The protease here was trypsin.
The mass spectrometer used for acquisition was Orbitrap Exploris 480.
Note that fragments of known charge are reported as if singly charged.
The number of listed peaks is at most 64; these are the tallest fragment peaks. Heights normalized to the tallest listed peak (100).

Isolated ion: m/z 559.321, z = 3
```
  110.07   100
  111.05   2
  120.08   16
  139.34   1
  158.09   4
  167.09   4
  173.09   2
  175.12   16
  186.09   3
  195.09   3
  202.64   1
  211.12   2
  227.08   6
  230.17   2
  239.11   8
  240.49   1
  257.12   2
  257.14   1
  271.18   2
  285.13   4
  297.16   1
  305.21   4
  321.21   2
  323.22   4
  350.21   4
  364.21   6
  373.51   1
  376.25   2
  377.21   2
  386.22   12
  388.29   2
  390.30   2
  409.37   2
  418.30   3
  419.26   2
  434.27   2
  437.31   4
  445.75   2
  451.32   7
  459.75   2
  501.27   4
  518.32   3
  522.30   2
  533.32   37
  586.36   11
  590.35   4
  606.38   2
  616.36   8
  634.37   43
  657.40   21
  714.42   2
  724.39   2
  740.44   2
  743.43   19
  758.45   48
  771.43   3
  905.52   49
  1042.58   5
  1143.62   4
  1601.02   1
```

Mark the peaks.
175.12 y1 +R; 586.36 y5; 657.40 y6 +A; 758.45 y7 +T; 905.52 y8 +F; 1042.58 y9 +H; 1143.62 y10 +T; 418.30 b1 +(+304.21)-I; 533.32 b2 +D; 634.37 b3 +T; 771.43 b4 +H; 386.22 b4^2; 459.75 b5^2 +F; 158.09 y1-NH3; 271.18 y2-NH3; 740.44 y7-H2O; 616.36 b3-H2O; 377.21 b4-H2O^2; 501.27 b6-H2O^2; 390.30 a1; 606.38 a3; 743.43 a4; 173.09 int. TA; 186.09 int. GQ; 211.12 int. TH-CO; 239.11 int. TH; 257.12 int. AGQ; 257.14 int. HF-CO; 285.13 int. HF; 110.07 immonium H; 120.08 immonium F; 305.21 intact tag

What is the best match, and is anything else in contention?
(+304.21)-IDTHFTAGQLLR (secure, 99%)

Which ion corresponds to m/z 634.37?
Peak m/z 634.37 -> b3: the first 3 residues (IDT), charge 1+.